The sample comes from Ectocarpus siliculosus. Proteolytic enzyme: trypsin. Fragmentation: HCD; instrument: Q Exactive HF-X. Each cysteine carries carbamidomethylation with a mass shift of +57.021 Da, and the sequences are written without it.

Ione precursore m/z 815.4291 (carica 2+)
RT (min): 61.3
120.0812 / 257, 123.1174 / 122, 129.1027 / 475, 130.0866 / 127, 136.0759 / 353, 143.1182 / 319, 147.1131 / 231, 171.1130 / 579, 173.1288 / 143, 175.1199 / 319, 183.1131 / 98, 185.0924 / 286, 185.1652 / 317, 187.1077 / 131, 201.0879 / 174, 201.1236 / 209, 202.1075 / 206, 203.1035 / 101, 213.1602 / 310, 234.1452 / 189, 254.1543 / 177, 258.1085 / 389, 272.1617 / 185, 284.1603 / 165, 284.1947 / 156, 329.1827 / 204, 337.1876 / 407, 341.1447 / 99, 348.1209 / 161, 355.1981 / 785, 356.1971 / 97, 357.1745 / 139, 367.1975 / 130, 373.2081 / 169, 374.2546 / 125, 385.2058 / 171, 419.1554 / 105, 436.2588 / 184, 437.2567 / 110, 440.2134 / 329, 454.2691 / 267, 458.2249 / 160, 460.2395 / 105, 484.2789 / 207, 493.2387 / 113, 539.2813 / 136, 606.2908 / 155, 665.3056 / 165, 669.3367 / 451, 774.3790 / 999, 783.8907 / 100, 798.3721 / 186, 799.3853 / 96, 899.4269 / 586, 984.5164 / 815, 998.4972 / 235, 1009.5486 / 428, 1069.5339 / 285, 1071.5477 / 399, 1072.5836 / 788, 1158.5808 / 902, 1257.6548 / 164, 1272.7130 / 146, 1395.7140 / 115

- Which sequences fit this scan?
    AVTTVSSPLPAGWESK | 0.99

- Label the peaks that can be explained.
  m/z 129.10: y(1)-H2O
m/z 130.09: y(1)-NH3
m/z 143.12: a(2)
m/z 147.11: y(1)
m/z 171.11: b(2)
m/z 234.15: y(2)
m/z 272.16: b(3)
m/z 355.20: b(4)-H2O
m/z 373.21: b(4)
m/z 385.21: int. SSPL
m/z 436.26: int. PLPAG
m/z 454.27: b(5)-H2O
m/z 606.29: y(5)
m/z 774.38: y(7)
m/z 984.52: y(9)
m/z 1071.55: y(10)
m/z 1158.58: y(11)
m/z 1257.65: y(12)

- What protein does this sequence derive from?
  Ubiquitin-protein ligase (Esi_0086_0094, D7G818), residues 177 to 192.